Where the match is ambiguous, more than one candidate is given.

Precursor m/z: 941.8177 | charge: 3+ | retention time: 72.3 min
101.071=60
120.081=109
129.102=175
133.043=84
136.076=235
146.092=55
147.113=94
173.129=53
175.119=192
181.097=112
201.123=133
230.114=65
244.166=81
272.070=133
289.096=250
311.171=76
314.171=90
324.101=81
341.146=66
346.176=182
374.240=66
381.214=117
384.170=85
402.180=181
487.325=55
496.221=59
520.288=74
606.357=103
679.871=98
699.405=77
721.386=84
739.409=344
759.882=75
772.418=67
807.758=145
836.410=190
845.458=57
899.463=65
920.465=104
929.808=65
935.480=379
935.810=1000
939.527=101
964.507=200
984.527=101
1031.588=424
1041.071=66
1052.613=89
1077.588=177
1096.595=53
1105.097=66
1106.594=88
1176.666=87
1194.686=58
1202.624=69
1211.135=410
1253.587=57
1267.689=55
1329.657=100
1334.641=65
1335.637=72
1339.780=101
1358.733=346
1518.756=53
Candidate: QC(+57.02)LPDQLKDTTFAQVLKDDTTTKR isolated at M+1
How sure: highly likely
Formula: C120H200N34O42S | Backbone bonds with an ion: 12 of 23 | From protein: CCR4-NOT transcription complex subunit 9 (CNOT9, Q92600) | Organism: Homo sapiens | Measured neutral mass: 2822.431 Da (M+1 peak) | Order not shown by the fragments: Q1-C2, P4-D5, K8-Q14, T20-K23
Ions assigned: 101.071: a1 | 120.081: immonium F | 133.043: immonium C(cam) | 175.119: y1 | 272.070: b2-NH3 | 289.096: b2 | 341.146: internal PDQ | 384.170: b3-H2O | 402.180: b3 | 606.357: y5 | 679.871: y12-NH3++ | 721.386: y6 | 807.758: y21+++ | 836.410: y7 | 845.458: y22+++ | 935.480: parent-H2O+++ | 935.810: parent-NH3+++ | 964.507: y8 | 984.527: y17++ | 1041.071: y18++ | 1077.588: y9 | 1096.595: y19-NH3++ | 1105.097: y19++ | 1176.666: y10 | 1202.624: y21-NH3++ | 1211.135: y21++ | 1267.689: y22++ | 1358.733: y12-NH3

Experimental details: The specimen is from Homo sapiens. Conditions of this sample: material: bladder tissue; method: LC-MS/MS, Q Exactive HF. Proteolytic enzyme: trypsin. The data were collected using HCD fragmentation.